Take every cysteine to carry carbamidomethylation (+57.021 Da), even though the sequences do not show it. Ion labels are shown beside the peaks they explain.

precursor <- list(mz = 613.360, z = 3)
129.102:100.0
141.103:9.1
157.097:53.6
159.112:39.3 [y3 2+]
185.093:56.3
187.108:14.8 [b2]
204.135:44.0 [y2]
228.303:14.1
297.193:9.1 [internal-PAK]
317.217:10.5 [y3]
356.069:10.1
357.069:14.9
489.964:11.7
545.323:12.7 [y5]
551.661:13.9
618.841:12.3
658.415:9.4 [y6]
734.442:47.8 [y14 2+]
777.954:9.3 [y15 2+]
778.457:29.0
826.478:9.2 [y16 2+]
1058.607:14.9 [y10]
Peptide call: VSPSPAKLGETLLEVLKG
ID confidence: probable, 90%
Not ruled out: none
Mods: none; Calculated monoisotopic mass: 1837.0561 Da; Explained intensity: 40%; Bonds covered: 8 of 17; Protein's organism: Caulobacter vibrioides; Order taken from the database: V1-S2, P5-L8, G9-L12, E14-V15, K17-G18

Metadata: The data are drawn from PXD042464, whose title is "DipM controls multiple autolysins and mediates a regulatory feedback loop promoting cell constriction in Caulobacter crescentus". Sampled organism(s): Caulobacter vibrioides. Sample details: strain: NA1000 derivative; material: cells; extract: anti-FLAG co-immunoprecipitation after formaldehyde crosslinking. Digestion was done with trypsin. Measured on Q Exactive Plus (HCD).